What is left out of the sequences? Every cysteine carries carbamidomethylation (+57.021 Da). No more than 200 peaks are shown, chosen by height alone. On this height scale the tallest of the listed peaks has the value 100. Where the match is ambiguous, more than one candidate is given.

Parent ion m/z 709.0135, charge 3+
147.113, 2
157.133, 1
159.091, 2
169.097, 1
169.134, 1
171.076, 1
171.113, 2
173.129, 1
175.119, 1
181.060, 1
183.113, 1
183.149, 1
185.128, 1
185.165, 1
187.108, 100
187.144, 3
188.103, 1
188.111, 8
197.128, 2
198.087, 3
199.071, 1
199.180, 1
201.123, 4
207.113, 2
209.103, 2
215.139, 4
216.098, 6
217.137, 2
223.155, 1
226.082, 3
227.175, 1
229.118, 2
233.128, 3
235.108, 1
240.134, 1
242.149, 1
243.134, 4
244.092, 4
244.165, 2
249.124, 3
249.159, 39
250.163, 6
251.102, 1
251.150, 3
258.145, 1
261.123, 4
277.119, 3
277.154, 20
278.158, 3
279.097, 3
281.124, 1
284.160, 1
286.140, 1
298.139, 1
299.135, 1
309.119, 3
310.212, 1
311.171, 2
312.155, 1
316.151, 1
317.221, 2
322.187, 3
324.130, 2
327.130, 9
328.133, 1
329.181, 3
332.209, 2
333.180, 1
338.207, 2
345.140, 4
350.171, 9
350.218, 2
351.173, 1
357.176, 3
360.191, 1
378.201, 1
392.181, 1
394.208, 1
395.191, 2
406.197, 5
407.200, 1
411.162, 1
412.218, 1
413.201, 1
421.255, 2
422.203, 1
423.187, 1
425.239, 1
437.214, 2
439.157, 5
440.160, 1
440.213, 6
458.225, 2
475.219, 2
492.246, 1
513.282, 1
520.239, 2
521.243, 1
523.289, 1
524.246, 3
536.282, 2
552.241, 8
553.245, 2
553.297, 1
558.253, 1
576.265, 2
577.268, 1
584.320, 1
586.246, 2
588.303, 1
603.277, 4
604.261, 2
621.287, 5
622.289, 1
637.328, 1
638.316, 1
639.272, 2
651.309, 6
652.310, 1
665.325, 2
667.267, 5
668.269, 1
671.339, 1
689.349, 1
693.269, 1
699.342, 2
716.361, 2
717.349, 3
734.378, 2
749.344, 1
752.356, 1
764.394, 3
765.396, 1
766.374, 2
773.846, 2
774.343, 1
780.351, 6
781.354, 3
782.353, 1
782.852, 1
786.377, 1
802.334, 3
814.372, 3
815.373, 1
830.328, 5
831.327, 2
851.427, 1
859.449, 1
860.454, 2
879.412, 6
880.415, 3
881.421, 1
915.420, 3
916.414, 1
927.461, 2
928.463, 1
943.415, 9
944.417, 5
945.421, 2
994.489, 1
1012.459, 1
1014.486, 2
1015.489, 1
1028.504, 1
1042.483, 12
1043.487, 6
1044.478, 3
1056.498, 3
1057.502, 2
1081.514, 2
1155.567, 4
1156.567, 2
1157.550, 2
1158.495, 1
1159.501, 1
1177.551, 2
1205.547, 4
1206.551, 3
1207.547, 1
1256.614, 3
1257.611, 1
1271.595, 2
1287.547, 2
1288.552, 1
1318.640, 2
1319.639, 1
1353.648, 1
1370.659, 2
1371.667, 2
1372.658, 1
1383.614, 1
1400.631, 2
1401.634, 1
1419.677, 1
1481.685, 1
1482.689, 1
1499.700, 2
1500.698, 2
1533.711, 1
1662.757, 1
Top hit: YLENTLYDIDDAHLVYPA (0.90)
Calculated monoisotopic mass: 2124.0052 Da | Precursor mass error: +6.4 ppm | Matched intensity: 53% | Taxon: Roseburia intestinalis | Measured neutral mass: 2124.019 Da | Stretches of unproven order: Y1-L2, Y7-D8, I9-V15, P17-A18
Interpreted peaks:
mz,ion
187.108,y2
350.171,y3
277.154,b2
406.197,b3
520.239,b4
621.287,b5
734.378,b6
1012.459,b8
169.097,y2-H2O
603.277,b5-H2O
604.261,b5-NH3
716.361,b6-H2O
717.349,b6-NH3
249.159,a2
378.201,a3
492.246,a4
187.144,internal-TL-CO
188.103,internal-NT-CO
197.128,internal-TL-H2O
198.087,internal-NT-H2O
201.123,internal-DI-CO
209.103,internal-AH
215.139,internal-TL
216.098,internal-NT
223.155,internal-HL-CO
226.082,internal-EN-H2O
229.118,internal-DI
233.128,internal-YP-CO
243.134,internal-LE
244.092,internal-EN
251.102,internal-YD-CO
251.150,internal-HL
261.123,internal-YP
279.097,internal-YD
311.171,internal-NTL-H2O
322.187,internal-AHL
324.130,internal-DAH
327.130,internal-ENT-H2O
329.181,internal-NTL
345.140,internal-ENT
350.218,internal-HLV
357.176,internal-LEN
360.191,internal-VYP
392.181,internal-LYD
421.255,internal-AHLV
437.214,internal-DAHL
439.157,internal-DDAH
458.225,internal-LENT
513.282,internal-HLVY
188.111,y2 iso1
250.163,a2 iso1
278.158,b2 iso1
328.133,internal-ENT-H2O iso1
351.173,y3 iso1
407.200,b3 iso1
440.160,internal-DDAH iso1
521.243,b4 iso1
622.289,b5 iso1

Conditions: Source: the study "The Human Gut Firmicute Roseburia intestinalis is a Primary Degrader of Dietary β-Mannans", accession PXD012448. Biological source: Roseburia intestinalis L1-82. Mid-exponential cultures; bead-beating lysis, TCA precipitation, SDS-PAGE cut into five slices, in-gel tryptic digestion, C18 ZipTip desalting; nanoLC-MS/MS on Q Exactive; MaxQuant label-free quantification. Experimental condition: strain: L1-82; genome: PRJNA30005; medium: YCFA with 0.5% glucose; time: mid-exponential phase. The digesting enzyme was trypsin. Instrument used: Q Exactive. Fragmentation used: HCD.